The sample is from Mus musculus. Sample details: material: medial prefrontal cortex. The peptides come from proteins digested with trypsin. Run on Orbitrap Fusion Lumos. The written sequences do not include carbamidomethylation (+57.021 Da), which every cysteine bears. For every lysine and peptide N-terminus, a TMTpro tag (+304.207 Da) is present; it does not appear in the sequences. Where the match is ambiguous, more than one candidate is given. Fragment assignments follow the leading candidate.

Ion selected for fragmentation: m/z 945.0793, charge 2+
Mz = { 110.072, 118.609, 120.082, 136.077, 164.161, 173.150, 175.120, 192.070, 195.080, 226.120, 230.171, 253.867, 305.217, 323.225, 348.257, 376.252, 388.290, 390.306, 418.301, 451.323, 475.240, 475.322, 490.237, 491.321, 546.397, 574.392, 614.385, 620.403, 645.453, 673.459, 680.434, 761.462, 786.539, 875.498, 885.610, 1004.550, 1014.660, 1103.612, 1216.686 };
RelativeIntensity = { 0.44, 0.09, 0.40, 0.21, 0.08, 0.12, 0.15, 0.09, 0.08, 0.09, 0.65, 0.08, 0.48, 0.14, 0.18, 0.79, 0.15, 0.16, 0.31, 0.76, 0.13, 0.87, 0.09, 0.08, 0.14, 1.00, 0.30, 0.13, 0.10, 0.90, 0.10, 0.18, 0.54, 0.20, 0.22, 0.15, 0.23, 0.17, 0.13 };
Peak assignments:
y1 451.323
y2 614.385
y3 761.462
y4 875.498
y5 1004.550
y6 1103.612
y7 1216.686
b1 376.252
b2 475.322
b3 574.392
b4 673.459
b5 786.539
b6 885.610
b7 1014.660
a1 348.257
a3 546.397
immonium F 120.082
immonium Y 136.077
whole tag 305.217
Possible peptides:
1) AVVVLVENFYK (very high)
Modifications: only the fixed ones | Monoisotopic mass: 1888.1319 Da | Explained intensity: 71% | Bonds covered: 10 of 10 | Species: Mus musculus | Measured neutral mass: 1888.144 Da